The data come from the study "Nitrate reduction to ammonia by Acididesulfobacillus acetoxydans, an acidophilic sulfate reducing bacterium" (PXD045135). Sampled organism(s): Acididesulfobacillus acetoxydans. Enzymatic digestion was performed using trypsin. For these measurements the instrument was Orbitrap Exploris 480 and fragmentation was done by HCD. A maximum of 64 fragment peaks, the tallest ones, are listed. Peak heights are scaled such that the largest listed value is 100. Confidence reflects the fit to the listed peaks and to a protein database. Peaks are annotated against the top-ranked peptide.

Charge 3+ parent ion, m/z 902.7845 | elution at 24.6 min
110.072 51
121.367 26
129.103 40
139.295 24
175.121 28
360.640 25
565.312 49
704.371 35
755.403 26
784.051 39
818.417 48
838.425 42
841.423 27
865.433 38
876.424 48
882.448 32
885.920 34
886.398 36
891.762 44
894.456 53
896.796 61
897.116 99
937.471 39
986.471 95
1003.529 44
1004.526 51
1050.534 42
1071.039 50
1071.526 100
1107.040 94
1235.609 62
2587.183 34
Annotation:
m/z 175.121: y1
m/z 704.371: y6
m/z 1003.529: y9
m/z 886.398: y17^2+
m/z 986.471: y19^2+
m/z 1071.526: y21^2+
m/z 1107.040: y22^2+
m/z 565.312: b6
m/z 937.471: b20^2+
m/z 896.796: parent-H2O^3+
m/z 897.116: parent-NH3^3+
m/z 110.072: imm H
m/z 1004.526: y9 M+1
Top candidate: IAATHAGITVGEDGGSHQ(+0.98)AVEDVAIMR
Confidence: more likely than not, 70%
Could also be: none
Neutral mass: 2705.332 Da